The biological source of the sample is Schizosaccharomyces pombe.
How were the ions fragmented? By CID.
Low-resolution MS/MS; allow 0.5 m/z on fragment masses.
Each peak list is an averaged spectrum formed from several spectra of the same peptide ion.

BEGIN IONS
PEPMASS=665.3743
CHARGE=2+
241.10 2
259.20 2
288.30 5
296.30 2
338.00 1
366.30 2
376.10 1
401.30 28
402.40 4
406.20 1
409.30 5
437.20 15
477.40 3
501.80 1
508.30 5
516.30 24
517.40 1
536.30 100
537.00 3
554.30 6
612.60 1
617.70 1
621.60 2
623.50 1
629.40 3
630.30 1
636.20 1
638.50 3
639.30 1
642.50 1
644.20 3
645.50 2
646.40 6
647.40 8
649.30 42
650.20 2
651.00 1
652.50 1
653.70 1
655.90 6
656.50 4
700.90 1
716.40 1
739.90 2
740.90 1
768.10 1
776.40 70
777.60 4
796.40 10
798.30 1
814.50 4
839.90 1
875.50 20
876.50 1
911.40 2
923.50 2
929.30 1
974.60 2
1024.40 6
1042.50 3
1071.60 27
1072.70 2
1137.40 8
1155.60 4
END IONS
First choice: EEPVVLFDLLR, 99%
PTMs: none
Chemical formula: C62H100N14O18
Calculated monoisotopic mass: 1328.7340 Da
Intensity explained: 81%
Backbone bonds with an ion: 7 of 10
Organism: Schizosaccharomyces pombe
Order not fixed by the main ion series: P3-V4, L6-F7
Peak labels:
ion	m/z
y2	288.30
y3	401.30
y4	516.30
y6	776.40
y7	875.50
y9	1071.60
b2	259.20
b5	554.30
b7	814.50
b9	1042.50
b10	1155.60
y5-H2O	645.50
y5-NH3	646.40
b4-H2O	437.20
b6-H2O	649.30
b7-H2O	796.40
b8-H2O	911.40
y9²⁺ or b5-H2O	536.30
prec-H2O²⁺	656.50
y3 13C	402.40
y4 13C	517.40
b6-H2O 13C	650.20
y6 13C	777.60
y7 13C	876.50
y9 13C	1072.70